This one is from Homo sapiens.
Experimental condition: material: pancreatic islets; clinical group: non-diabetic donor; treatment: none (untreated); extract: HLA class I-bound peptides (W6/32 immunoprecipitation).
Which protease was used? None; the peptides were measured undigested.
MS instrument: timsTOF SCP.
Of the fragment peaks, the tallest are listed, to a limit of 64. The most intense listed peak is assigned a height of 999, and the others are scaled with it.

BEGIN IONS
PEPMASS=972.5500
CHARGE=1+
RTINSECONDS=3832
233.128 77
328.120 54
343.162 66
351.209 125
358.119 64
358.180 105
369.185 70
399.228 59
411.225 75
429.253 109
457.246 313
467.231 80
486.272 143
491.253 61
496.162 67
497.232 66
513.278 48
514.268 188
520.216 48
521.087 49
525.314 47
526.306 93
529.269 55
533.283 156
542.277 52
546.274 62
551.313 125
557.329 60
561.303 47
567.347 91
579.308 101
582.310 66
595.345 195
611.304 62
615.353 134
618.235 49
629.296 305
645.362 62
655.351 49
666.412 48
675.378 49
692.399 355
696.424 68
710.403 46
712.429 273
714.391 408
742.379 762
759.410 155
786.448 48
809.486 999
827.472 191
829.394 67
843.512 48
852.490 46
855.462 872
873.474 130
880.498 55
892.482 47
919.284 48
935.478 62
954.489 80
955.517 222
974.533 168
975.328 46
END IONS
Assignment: YPPVGDLLV
Chance of being right: 99%
Formula: C47H73N9O13 | Calculated mass: 971.5328 Da | Species: Homo sapiens | Neutral mass: 971.543 Da | Residues the ladder does not order: none
Explained peaks:
- 233.128: a2
- 351.209: int. PPVG
- 358.180: b3
- 399.228: int. GDLL
- 429.253: a4
- 457.246: b4
- 486.272: a5
- 514.268: b5
- 579.308: int. PPVGDL
- 595.345: int. PVGDLL
- 629.296: b6
- 712.429: y7
- 714.391: a7
- 742.379: b7
- 809.486: y8
- 827.472: a8
- 855.462: b8
- 955.517: prec-NH3